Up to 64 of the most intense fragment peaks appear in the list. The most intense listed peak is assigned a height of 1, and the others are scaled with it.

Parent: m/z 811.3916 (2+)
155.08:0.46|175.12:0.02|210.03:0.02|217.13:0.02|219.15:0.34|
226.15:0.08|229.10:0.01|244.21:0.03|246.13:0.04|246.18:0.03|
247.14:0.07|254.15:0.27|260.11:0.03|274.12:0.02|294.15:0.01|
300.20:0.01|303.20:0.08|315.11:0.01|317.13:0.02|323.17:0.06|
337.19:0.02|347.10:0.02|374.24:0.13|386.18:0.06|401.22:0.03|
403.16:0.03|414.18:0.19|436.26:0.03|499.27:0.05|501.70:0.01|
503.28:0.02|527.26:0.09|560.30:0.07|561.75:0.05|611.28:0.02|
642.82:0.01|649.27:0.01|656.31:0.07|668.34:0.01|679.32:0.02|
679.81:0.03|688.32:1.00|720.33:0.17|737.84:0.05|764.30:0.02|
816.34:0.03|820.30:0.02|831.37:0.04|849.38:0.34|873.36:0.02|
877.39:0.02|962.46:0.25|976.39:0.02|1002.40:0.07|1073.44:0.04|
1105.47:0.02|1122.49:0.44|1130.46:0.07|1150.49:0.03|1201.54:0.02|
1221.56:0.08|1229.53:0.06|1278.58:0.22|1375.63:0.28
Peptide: FVPGVC(+57.02)IEC(+57.02)GEAGVK, probability 0.99
Modifications: carbamidomethylation on C6 and carbamidomethylation on C9
Monoisotopic mass: 1620.7640 Da
Precursor mass error: +2.9 ppm
Intensity explained: 84%
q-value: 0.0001
Protein's organism: Entamoeba histolytica
Measured neutral mass: 1620.769 Da
Peak identities: 688.32 y13^2+ | 155.08 PG internal | 1122.49 y10 | 219.15 a2 | 849.38 y8 | 1375.63 y13 | 254.15 VPG internal | 962.46 y9 | 1278.58 y12 | 414.18 PGVC(+57.02) internal | 720.33 y7 | 374.24 y4 | 527.26 PGVC(+57.02)I internal | 1221.56 y11 | 303.20 y3 | 560.30 y6 | 247.14 b2 | 656.31 PGVC(+57.02)IE internal | 561.75 y10^2+ | 246.13 C(+57.02)I-CO internal | 831.37 y8-H2O | 246.18 y2 | 679.81 y13-NH3^2+ | 260.11 VC(+57.02) internal | 401.22 b4 | 403.16 C(+57.02)IE internal | 274.12 C(+57.02)I internal | 679.32 y13-H2O^2+ | 317.13 GVC(+57.02) internal | 1105.47 y10-NH3 | 503.28 y5 | 347.10 EC(+57.02)G internal | 611.28 y11^2+

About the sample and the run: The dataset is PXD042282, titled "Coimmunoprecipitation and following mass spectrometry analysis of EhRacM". Sample origin: Entamoeba histolytica HM-1:IMSS. Conditions of this sample: strain: HM-1:IMSS; material: trophozoites; genotype: empty vector (pEhEx-HA mock); treatment: DSP crosslinking; medium: BIS medium; extract: anti-HA co-immunoprecipitation eluate. Proteins were proteolysed with trypsin. The experiment used Orbitrap Fusion Lumos as its mass spectrometer.